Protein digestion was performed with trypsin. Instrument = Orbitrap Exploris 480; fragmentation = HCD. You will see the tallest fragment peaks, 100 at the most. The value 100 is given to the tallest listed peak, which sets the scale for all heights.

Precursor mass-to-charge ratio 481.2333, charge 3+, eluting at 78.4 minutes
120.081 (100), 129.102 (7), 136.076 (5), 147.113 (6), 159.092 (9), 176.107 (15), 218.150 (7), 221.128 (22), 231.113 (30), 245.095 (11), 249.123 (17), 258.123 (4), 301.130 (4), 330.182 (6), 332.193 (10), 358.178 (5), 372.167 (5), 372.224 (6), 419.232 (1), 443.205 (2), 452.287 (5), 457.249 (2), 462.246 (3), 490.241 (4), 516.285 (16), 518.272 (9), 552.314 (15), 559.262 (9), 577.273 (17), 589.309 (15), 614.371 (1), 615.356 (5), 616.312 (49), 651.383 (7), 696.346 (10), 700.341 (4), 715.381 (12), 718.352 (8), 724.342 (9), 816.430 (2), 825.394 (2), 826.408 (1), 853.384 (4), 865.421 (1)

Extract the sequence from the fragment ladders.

Precursor at m/z 481.2333 and 3+, hence neutral mass 1440.678 Da.

From the C-terminus, the y series, with water plus one proton (19.018) as its origin:
y1 147.113: +128.095 = K
y2 218.150: +71.037 = A
y3 332.193: +114.043 = N
y4 518.272: +186.079 = W
y5 589.309: +71.037 = A
y6 718.352: +129.043 = E
y7 865.421: +147.069 = F
The last y ion falls 576.26 short of MH+, which corresponds to residues left unassigned

b ions: N-terminus first, starting mass one proton (1.007):
b 490.241: +489.234 = residues left unassigned
b 577.273: +87.032 = S
b 724.342: +147.069 = F
b 853.384: +129.042 = E

Result: [489.234]SFEAWNAK, incomplete where a mass is shown.

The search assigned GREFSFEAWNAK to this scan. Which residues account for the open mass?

The gap of 489.234 is GREF, calculated 489.234.
The whole peptide comes to 1440.679 Da, against 1440.678 measured.

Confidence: confident
Fragment annotation: y1+ at 147.113, y2+ at 218.150, y3+ at 332.193, y4+ at 518.272, y5+ at 589.309, y6+ at 718.352, y7+ at 865.421, b4+ at 490.241, b5+ at 577.273, b6+ at 724.342, b7+ at 853.384, y1-H2O+ at 129.102, y6-H2O+ at 700.341, b5-H2O+ at 559.262, a4+ at 462.246, a6+ at 696.346, a7+ at 825.394, int(AW) at 258.123, int(WN) at 301.130, int(AWN) at 372.167, int(AWNA) at 443.205, Imm-F at 120.081, Imm-W at 159.092